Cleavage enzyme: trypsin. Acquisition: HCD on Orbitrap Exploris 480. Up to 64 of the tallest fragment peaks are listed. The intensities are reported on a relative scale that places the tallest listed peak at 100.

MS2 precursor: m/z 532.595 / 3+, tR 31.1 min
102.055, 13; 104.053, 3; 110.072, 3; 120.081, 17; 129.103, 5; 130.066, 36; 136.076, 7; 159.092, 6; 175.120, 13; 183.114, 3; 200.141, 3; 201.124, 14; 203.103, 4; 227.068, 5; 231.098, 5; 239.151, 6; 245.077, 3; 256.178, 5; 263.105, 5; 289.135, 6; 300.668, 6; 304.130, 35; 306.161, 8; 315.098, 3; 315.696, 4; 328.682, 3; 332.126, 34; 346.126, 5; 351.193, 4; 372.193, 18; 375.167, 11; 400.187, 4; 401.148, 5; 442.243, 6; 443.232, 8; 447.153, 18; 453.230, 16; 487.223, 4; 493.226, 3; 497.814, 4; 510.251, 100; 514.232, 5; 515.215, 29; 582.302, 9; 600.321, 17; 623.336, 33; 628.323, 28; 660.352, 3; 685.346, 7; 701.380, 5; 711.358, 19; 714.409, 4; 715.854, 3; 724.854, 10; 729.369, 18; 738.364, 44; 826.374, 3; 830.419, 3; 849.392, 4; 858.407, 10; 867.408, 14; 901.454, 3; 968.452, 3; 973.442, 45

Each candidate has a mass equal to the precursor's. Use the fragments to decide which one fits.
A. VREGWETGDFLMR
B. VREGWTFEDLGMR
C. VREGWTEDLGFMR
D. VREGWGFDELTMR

C

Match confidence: 99%
Fragment annotation:
mz,ion
175.12,y1
306.16,y2
453.23,y3
510.25,y4
623.34,y5
738.36,y6
867.41,y7
968.45,y8
256.18,b2
442.24,b4
628.32,b5
729.37,b6
858.41,b7
973.44,b8
487.22,b8++
289.14,y2-NH3
493.23,y4-NH3
849.39,y7-H2O
239.15,b2-NH3
711.36,b6-H2O
701.38,a6
830.42,a7
203.10,int(TE-CO)
227.07,int(ED-H2O)
231.10,int(TE)
245.08,int(ED)
346.13,int(TED)
102.06,immonium E
104.05,immonium M
120.08,immonium F
159.09,immonium W